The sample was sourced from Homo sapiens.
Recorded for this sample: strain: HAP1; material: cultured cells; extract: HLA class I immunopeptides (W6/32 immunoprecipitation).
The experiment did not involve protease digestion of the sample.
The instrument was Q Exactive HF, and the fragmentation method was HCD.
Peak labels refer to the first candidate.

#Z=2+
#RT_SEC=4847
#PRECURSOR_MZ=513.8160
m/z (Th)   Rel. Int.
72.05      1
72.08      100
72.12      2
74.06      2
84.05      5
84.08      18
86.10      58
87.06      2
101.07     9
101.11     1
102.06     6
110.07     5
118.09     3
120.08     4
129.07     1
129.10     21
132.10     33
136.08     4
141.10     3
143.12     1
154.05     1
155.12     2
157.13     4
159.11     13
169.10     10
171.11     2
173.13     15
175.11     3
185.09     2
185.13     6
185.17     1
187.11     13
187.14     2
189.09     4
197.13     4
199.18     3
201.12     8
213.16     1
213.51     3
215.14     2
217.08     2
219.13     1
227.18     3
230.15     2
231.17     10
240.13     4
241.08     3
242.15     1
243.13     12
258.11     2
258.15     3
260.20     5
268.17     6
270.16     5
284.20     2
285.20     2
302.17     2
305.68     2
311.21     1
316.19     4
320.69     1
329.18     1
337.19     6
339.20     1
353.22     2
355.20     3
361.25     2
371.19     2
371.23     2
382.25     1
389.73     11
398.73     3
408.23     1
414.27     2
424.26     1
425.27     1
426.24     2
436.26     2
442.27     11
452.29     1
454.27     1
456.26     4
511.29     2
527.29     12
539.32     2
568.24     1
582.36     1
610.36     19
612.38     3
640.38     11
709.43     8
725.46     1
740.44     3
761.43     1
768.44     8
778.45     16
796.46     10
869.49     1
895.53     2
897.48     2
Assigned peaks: 132.10 [y1+]; 231.17 [y2+]; 258.15 [b2+]; 371.23 [b3+]; 442.27 [b4+]; 539.32 [b5+]; 270.16 [b5++]; 610.36 [b6+]; 305.68 [b6++]; 709.43 [b7+]; 796.46 [b8+]; 398.73 [b8++]; 895.53 [b9+]; 213.16 [y2-H2O+]; 240.13 [b2-H2O+]; 353.22 [b3-H2O+]; 424.26 [b4-H2O+]; 778.45 [b8-H2O+]; 389.73 [b8-H2O++]; 101.11 [a1+]; 230.15 [a2+]; 414.27 [a4+]; 582.36 [a6+]; 141.10 [int. AP-CO]; 143.12 [int. AV-CO]; 157.13 [int. LA-CO]; 159.11 [int. VS-CO]; 169.10 [int. AP]; 171.11 [int. AV]; 185.13 [int. LA]; 187.11 [int. VS]; 215.14 [int. EL-CO]; 243.13 [int. EL]; 268.17 [int. PAV]; 339.20 [int. APAV]; 355.20 [int. PAVS]; 454.27 [int. PAVSV]; 72.08 [Imm-V]; 84.05 [Imm-E-H2O]; 84.08 [Imm-K-NH3]; 86.10 [Imm-L/I]; 102.06 [Imm-E]
First choice: KELAPAVSVL, probability 0.99
Monoisotopic mass: 1025.6121 Da
Mass error: +5.2 ppm
Matched intensity: 68%
Bonds covered: 8 of 9
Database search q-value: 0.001
Species: Homo sapiens